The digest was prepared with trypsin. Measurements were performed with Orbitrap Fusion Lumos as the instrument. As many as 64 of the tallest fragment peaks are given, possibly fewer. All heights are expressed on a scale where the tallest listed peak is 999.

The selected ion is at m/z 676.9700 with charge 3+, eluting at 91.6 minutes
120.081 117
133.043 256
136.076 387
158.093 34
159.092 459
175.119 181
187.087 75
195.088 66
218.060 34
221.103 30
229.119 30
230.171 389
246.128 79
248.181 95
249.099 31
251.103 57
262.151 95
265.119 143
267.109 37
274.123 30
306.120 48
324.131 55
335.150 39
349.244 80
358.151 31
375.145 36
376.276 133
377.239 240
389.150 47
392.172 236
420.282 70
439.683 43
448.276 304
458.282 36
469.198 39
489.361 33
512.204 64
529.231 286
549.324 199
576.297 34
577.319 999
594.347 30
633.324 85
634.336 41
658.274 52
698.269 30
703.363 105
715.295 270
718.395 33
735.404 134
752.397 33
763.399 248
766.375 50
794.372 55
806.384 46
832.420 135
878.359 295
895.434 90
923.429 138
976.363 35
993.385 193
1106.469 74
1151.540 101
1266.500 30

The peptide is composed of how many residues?
Residue count: 14.

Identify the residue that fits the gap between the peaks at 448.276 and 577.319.
The distance between the peaks is 129.043, which fits the residue mass of glutamate (E), 129.043.

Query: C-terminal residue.
Arginine, i.e. R.

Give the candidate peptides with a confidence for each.
[+229.1629]-FAEWC[+57.0215]LDYGEHGC[+57.0215]R
Probability correct: 99%

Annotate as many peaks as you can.
120.081 [immonium F], 133.043 [immonium C(cam)], 136.076 [immonium Y], 158.093 [y1-NH3], 159.092 [immonium W], 175.119 [y1], 195.088 [internal HG], 218.060 [internal GC[+57.0215]], 229.119 [internal LD], 230.171 [intact tag], 246.128 [internal C[+57.0215]L-CO], 249.099 [internal EH-H2O], 265.119 [y4++], 267.109 [internal EH], 274.123 [internal C[+57.0215]L], 306.120 [internal GEH-H2O], 324.131 [internal GEH], 335.150 [y2], 349.244 [a1], 358.151 [y6++], 375.145 [y3-NH3], 377.239 [b1], 389.150 [internal C[+57.0215]LD], 392.172 [y3], 420.282 [a2], 439.683 [y7++], 448.276 [b2], 512.204 [y4-NH3], 529.231 [y4], 549.324 [a3], 577.319 [b3], 658.274 [y5], 698.269 [y6-NH3], 715.295 [y6], 735.404 [a4], 763.399 [b4], 878.359 [y7], 895.434 [a5], 923.429 [b5], 976.363 [y8-NH3], 993.385 [y8], 1106.469 [y9], 1151.540 [b7], 1266.500 [y10]